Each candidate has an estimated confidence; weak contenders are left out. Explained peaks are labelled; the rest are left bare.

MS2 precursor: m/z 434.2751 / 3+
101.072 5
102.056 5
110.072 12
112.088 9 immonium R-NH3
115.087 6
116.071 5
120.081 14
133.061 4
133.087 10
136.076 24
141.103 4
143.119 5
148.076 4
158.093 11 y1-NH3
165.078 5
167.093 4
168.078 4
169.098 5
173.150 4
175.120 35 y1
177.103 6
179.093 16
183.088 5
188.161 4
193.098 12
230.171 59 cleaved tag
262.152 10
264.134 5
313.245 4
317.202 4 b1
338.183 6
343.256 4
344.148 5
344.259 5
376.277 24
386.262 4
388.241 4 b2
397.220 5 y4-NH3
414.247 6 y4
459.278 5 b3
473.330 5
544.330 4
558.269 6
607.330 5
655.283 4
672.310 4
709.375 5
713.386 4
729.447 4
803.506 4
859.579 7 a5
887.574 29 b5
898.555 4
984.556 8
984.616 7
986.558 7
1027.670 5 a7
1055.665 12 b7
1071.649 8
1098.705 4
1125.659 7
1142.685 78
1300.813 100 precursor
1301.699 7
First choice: [+229.1629]-SAAAK[+229.1629]PAAR, 0.99
Calculated monoisotopic mass: 1299.8029 Da
Mass error: +0.5 ppm
Bond coverage: 6 of 8
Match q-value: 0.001
Protein match: Ribosomal silencing factor RsfS (rsfS, Q0KD63)
Protein positions: 230-238
Precursor neutral mass: 1299.803 Da
Order not fixed by the main ion series: A4-K5, P6-A7

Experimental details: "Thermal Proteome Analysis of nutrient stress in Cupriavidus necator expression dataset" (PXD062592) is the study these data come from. The sample material stems from Cupriavidus necator H16. Sample details: strain: H16; material: cells. The peptides result from digestion with trypsin. The experiment used Q Exactive as its mass spectrometer. The peak lists were processed by MaxQuant, which moves fragments of known charge to their 1+ m/z.